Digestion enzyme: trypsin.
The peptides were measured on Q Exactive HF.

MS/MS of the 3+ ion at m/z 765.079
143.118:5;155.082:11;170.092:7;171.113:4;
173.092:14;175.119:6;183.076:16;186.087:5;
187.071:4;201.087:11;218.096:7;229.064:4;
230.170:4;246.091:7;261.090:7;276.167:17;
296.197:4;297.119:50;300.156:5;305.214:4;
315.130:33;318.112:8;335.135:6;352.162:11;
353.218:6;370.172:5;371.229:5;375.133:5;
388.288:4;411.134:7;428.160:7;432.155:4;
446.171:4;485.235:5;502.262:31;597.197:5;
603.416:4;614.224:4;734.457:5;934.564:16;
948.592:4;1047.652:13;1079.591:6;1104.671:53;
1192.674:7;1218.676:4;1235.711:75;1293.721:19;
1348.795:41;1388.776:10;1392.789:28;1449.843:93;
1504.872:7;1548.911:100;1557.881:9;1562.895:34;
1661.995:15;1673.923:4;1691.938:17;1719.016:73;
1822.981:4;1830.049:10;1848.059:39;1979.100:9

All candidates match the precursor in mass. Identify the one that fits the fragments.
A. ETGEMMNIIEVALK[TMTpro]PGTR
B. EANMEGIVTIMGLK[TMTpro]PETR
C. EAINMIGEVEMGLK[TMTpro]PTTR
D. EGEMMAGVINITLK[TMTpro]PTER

Option: B; peptide: EANMEGIVTIMGLK[TMTpro]PETR. Matching the b and y ions to the spectrum gives 2 for A, 17 for B, 3 for C and 5 for D.

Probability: 0.99
Peak annotations: 175.119 [y1] | 276.167 [y2] | 502.262 [y4] | 934.564 [y5] | 1047.652 [y6] | 1104.671 [y7] | 1235.711 [y8] | 1348.795 [y9] | 1449.843 [y10] | 1548.911 [y11] | 1661.995 [y12] | 1719.016 [y13] | 1848.059 [y14] | 1979.100 [y15] | 201.087 [b2] | 315.130 [b3] | 446.171 [b4] | 485.235 [y4-NH3] | 1218.676 [y8-NH3] | 1830.049 [y14-H2O] | 183.076 [b2-H2O] | 297.119 [b3-H2O] | 428.160 [b4-H2O] | 614.224 [b6-H2O] | 173.092 [a2] | 143.118 [int GI-CO] | 171.113 [int GI] | 186.087 [int AN] | 187.071 [int EG] | 218.096 [int NM-CO] | 246.091 [int NM] | 261.090 [int ME] | 300.156 [int EGI] | 318.112 [int MEG] | 371.229 [int GIVT] | 375.133 [int NME] | 432.155 [int NMEG] | 603.416 [int GLK[TMTpro]] | 734.457 [int MGLK[TMTpro]] | 305.214 [tag ion]